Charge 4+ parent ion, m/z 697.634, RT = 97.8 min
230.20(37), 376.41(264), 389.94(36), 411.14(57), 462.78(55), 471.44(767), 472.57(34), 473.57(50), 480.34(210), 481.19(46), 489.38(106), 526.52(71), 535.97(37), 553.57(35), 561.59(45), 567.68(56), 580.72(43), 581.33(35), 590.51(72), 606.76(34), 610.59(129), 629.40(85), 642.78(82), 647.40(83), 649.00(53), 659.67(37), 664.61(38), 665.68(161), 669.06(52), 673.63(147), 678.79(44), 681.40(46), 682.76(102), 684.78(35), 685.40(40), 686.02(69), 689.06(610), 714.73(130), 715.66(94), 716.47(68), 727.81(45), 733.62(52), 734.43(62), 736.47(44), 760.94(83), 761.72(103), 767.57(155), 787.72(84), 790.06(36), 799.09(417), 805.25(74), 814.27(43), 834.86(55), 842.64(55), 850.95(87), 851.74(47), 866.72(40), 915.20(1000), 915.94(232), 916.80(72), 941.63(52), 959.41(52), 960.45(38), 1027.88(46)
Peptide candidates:
- (tmt)-T(ph)PALSPQRPLTTQQPQSGTLK(tmt), probability 0.80
- (tmt)-TPALS(ph)PQRPLTTQQPQSGTLK(tmt), probability 0.15
Protein match: Synapsin-2 (Syn2, Q64332); Organism: Mus musculus; Measured neutral mass: 2786.507 Da
Assigned peaks (top candidate): 915.20 (b14 2+); 471.44 (y2-H2O); 376.41 (y1); 480.34 (a2 or y7 2+); 673.63 (p-H3PO4 4+); 489.38 (y2); 850.95 (b13 2+); 629.40 (b9 2+ or y4-H2O); 647.40 (y4); 760.94 (y19 3+); 590.51 (y3); 686.02 (b10 2+); 734.43 (y5); 411.14 (b1); 941.63 (y7-H2O); 681.40 (b5-H3PO4); 736.47 (b11 2+); 472.57 (y2-H2O iso1)

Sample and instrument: Origin (species): Mus musculus. The sample: material: striatum; treatment: L-DOPA; extract: phosphopeptide enrichment (Fe-NTA). The digesting enzyme was trypsin. Setup: Orbitrap Fusion, CID. The fragment scans are low resolution (about ±0.5 m/z).